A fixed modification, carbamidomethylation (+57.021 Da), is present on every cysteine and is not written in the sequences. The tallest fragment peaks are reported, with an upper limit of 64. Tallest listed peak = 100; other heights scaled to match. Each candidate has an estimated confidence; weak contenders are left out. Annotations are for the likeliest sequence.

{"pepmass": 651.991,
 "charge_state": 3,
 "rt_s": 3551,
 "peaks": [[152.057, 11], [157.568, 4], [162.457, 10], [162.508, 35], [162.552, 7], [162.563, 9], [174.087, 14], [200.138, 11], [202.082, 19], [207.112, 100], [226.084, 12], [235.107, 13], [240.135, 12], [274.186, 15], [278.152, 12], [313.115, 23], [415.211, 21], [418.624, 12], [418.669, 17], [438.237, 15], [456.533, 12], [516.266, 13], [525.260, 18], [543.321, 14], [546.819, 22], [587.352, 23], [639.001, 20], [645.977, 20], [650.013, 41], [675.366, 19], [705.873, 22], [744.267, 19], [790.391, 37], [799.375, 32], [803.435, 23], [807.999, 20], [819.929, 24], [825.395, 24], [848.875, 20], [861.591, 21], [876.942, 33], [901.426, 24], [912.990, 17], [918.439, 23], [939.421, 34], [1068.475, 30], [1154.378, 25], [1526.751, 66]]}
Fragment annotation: [(174.087, "a2+"), (202.082, "b2+"), (278.152, "y2+"), (415.211, "y3+"), (516.266, "y8++"), (645.977, "precursor-H2O+++"), (675.366, "y5+"), (705.873, "y11++"), (790.391, "y6+"), (819.929, "y13++"), (876.942, "y14++"), (901.426, "y7-NH3+"), (918.439, "y7+")]
Best match: NSNLDKHNLQDFIHMK
ID confidence: almost certain
Calculated monoisotopic mass: 1952.9527 Da | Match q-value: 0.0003 | Measured neutral mass: 1952.951 Da

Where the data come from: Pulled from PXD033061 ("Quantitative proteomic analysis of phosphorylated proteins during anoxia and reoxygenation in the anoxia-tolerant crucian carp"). Sample: Carassius carassius. Sample details: material: brain; extract: phosphopeptides (TiO2 enrichment). The protease here was trypsin. Tandem mass spectra were obtained on Q Exactive.